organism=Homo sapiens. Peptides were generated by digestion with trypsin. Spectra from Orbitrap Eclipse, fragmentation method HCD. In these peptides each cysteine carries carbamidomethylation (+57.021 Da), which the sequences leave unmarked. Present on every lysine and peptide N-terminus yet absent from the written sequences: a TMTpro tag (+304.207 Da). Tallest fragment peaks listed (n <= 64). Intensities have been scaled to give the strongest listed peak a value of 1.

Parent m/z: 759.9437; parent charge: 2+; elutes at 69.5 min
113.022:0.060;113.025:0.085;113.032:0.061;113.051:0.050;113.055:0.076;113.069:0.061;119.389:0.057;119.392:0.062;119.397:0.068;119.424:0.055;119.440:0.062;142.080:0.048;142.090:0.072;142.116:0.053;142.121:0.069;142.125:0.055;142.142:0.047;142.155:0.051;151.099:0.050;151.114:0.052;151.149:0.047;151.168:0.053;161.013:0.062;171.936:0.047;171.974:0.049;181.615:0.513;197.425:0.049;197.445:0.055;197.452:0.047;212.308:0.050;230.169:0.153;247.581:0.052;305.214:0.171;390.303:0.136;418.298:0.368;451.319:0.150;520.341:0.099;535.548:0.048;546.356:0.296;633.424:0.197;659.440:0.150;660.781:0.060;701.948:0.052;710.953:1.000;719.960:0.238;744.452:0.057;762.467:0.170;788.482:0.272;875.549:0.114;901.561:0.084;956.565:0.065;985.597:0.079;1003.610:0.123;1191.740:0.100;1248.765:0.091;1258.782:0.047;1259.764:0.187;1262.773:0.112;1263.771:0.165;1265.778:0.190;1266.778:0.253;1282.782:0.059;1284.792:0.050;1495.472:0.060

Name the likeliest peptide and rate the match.
LQLELS[Phospho]K, 0.99

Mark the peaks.
intact tag 305.214, a1 390.303, b1 418.298, y1 451.319, y2-H3PO4 520.341, b2 546.356, y3-H3PO4 633.424, b3 659.440, p-H3PO4++ 710.953, y4-H3PO4 762.467, b4 788.482, y5-H3PO4 875.549, b5 901.561, y6-H3PO4 1003.610

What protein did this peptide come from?
Prelamin-A/C (LMNA, P02545), residues 102 to 108; the same sequence is also encoded elsewhere (other genes: 1).

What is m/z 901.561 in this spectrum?
That's b5 at m/z 901.561, in other words the first 5 residues (LQLEL), charge 1+.

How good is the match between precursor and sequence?
Using the theoretical m/z of 759.9430, one obtains an error of +0.9 ppm.

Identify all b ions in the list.
b1, b2, b3, b4 and b5.